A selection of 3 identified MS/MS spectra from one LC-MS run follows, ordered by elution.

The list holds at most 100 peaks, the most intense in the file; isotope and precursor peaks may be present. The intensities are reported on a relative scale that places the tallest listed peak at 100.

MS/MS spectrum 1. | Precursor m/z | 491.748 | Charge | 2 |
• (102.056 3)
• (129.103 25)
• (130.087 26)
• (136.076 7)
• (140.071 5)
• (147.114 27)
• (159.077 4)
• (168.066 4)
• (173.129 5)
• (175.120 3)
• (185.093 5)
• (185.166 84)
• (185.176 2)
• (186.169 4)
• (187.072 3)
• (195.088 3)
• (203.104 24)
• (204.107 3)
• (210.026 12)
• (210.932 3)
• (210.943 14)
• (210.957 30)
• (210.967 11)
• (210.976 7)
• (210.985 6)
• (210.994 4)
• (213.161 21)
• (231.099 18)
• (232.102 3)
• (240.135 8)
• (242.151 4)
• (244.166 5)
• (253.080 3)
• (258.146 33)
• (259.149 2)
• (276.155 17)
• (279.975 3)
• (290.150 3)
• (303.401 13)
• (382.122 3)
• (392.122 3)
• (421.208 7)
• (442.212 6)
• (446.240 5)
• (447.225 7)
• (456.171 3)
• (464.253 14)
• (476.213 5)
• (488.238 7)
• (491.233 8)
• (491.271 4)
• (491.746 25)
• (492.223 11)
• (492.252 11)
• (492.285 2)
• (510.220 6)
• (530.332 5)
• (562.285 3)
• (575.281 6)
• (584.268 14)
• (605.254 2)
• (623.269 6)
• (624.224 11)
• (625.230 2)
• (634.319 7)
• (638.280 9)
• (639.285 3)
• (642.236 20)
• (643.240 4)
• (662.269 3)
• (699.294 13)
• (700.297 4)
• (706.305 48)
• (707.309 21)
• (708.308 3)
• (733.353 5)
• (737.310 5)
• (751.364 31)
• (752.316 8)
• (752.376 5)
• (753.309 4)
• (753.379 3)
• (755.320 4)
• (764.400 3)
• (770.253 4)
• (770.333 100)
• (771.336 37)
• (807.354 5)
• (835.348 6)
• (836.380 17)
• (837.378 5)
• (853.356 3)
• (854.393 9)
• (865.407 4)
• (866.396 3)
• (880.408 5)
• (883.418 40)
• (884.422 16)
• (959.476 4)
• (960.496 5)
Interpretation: VLADQATDK plus a sodium ion in place of a proton (+21.982 Da), site not determined (90%)
Protein: Dihydrolipoyl dehydrogenase (Dld, Q9VVL7) | Location: 436-444
Assignments: 147.114: y1; 562.285: y5; 699.294: y6; 770.333: y7; 883.418: y8; 442.212: y8^2+; 213.161: b2; 421.208: b4; 836.380: b8; 129.103: y1-H2O; 130.087: y1-NH3; 752.316: y7-H2O; 753.309: y7-NH3; 865.407: y8-H2O; 866.396: y8-NH3; 185.166: a2; 491.746: precursor^2+; 186.169: a2 iso1; 492.252: precursor^2+ iso1; 700.297: y6 iso1; 771.336: y7 iso1; 837.378: b8 iso1; 884.422: y8 iso1

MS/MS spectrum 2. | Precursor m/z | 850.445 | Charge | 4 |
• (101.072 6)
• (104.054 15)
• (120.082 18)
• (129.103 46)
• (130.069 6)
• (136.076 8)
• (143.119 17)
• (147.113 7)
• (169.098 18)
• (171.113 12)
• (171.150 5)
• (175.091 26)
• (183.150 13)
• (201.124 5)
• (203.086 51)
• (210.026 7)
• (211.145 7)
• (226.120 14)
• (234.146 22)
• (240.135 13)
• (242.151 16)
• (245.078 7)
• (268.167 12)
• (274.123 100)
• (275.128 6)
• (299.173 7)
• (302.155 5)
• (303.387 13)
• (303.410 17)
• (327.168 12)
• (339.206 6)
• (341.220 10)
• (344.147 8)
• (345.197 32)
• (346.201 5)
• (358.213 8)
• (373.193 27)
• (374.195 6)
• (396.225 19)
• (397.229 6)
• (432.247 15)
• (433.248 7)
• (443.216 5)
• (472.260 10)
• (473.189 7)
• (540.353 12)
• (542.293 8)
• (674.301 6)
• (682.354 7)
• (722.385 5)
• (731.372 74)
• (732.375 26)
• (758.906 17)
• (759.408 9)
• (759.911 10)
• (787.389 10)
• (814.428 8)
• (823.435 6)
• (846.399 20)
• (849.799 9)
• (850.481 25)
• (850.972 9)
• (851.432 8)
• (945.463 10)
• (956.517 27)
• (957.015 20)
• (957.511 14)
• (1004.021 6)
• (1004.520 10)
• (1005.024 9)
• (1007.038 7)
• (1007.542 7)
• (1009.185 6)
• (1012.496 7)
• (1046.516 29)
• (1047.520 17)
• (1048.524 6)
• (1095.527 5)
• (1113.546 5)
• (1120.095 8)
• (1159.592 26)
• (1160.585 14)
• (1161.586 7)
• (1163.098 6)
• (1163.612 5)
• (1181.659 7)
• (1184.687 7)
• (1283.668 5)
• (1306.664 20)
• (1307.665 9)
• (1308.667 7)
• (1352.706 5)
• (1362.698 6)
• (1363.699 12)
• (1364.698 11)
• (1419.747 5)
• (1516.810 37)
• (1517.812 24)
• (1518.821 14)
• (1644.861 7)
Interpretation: MAAVVDEVEKSPQTPAVQPIFITVDPERDSK picked at isotope +2 (95%)
Molecular formula: C149H242N38O50S | Matched intensity: 75% | Protein: AT19154p (Scox, Q9VMX4) | Location: 124-154
Assignments: 147.113: y1; 234.146: y2; 175.091: y3^2+; 169.098: y4^3+; 731.372: y6; 846.399: y7; 945.463: y8; 1046.516: y9; 1159.592: y10; 1306.664: y11; 1419.747: y12; 1516.810: y13; 758.906: y13^2+; 1644.861: y14; 956.517: y17^2+; 1007.038: y18^2+; 1163.098: y21^2+; 203.086: b2; 274.123: b3; 373.193: b4; 472.260: b5; 129.103: y1-H2O; 814.428: y14-NH3^2+; 345.197: a4; 143.119: int(AV-CO); 171.113: int(AV); 183.150: int(PI-CO); 201.124: int(TV); 211.145: int(PI); 226.120: int(PQ); 242.151: int(AAV); 245.078: int(DE); 268.167: int(PAV); 299.173: int(AVQ); 327.168: int(PQT); 339.206: int(QPI); 341.220: int(AAVV); 344.147: int(VDE); 358.213: int(PIF); 396.225: int(PAVQ); 443.216: int(VVDE); 473.189: int(DEVE); 101.072: imm(Q); 104.054: imm(M); 120.082: imm(F); 275.128: b3 iso1; 346.201: a4 iso1; 374.195: b4 iso1; 397.229: int(PAVQ) iso1; 732.375: y6 iso1; 759.408: y13^2+ iso1; 759.911: y13^2+ iso2; 957.015: y17^2+ iso1; 957.511: y17^2+ iso2; 1007.542: y18^2+ iso1; 1047.520: y9 iso1; 1048.524: y9 iso2; 1307.665: y11 iso1; 1308.667: y11 iso2; 1517.812: y13 iso1; 1518.821: y13 iso2

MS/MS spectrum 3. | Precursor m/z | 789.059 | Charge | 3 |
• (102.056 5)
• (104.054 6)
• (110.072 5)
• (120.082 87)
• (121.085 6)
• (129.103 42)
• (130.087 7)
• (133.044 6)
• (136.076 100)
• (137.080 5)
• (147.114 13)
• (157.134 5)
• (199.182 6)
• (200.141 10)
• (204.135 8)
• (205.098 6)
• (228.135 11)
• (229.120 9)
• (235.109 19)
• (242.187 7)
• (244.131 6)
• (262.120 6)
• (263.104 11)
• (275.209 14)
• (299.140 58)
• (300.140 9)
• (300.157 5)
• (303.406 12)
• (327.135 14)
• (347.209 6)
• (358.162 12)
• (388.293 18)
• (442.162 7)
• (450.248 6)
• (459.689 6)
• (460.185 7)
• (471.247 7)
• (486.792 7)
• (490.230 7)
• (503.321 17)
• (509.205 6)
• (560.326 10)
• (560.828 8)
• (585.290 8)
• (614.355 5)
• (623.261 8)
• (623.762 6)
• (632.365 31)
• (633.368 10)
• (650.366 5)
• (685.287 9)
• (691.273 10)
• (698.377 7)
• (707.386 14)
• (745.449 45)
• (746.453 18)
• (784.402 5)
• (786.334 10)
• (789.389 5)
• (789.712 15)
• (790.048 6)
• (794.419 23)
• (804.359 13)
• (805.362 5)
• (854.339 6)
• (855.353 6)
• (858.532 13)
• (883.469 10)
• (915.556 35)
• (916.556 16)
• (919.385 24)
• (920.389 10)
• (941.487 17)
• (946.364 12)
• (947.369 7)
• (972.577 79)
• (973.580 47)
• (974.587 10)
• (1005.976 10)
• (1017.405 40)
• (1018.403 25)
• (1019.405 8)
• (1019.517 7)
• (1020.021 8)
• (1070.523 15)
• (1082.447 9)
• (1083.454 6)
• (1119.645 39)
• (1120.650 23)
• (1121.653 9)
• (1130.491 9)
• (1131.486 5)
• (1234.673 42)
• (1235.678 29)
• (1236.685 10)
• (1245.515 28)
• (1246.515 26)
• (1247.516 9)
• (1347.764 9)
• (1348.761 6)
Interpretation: YYDKDTC[Carbamidomethyl]ALDFGGLIEDLKK picked at isotope +1 (99%)
Molecular formula: C106H162N24O35S | Matched intensity: 80%
Assignments: 147.114: y1; 275.209: y2; 388.293: y3; 503.321: y4; 632.365: y5; 745.449: y6; 858.532: y7; 915.556: y8; 972.577: y9; 486.792: y9^2+; 1119.645: y10; 560.326: y10^2+; 1234.673: y11; 1347.764: y12; 1019.517: y18^2+; 327.135: b2; 442.162: b3; 685.287: b5; 786.334: b6; 946.364: b7; 1017.405: b8; 509.205: b8^2+; 1130.491: b9; 1245.515: b10; 623.261: b10^2+; 129.103: y1-H2O; 130.087: y1-NH3; 614.355: y5-H2O; 299.140: a2; 205.098: int(FG); 228.135: int(GGL); 229.120: int(LD); 235.109: int(DF-CO); 242.187: int(LK); 244.131: int(DK); 262.120: int(FGG); 263.104: int(DF); 300.157: int(ALD); 358.162: int(IED); 460.185: int(C[Carbamidomethyl]ALD); 471.247: int(LIED); 102.056: imm(E); 120.082: imm(F); 133.044: imm(C(cam)); 136.076: imm(Y); 121.085: imm(F) iso1; 137.080: imm(Y) iso1; 560.828: y10^2+ iso1; 623.762: b10^2+ iso1; 633.368: y5 iso1; 746.453: y6 iso1; 916.556: y8 iso1; 947.369: b7 iso1; 973.580: y9 iso1; 974.587: y9 iso2; 1018.403: b8 iso1; 1019.405: b8 iso2; 1020.021: y18^2+ iso1; 1120.650: y10 iso1; 1121.653: y10 iso2; 1131.486: b9 iso1; 1235.678: y11 iso1; 1236.685: y11 iso2; 1246.515: b10 iso1; 1247.516: b10 iso2; 1348.761: y12 iso1

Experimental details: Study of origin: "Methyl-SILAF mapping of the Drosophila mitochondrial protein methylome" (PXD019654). Source organism: Drosophila melanogaster. The study maps mitochondrial protein methylation in Drosophila larvae using stable isotope labelling of amino acids in flies (methyl-SILAF) on holidic food. These runs appear to test whether folate species contribute methyl groups to proteins: larvae were fed heavy-labelled serine and total lysates were compared with a background run. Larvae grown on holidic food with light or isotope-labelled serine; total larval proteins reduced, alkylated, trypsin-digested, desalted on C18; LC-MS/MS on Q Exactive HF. Proteolytic enzyme: trypsin. Which fragmentation method? HCD.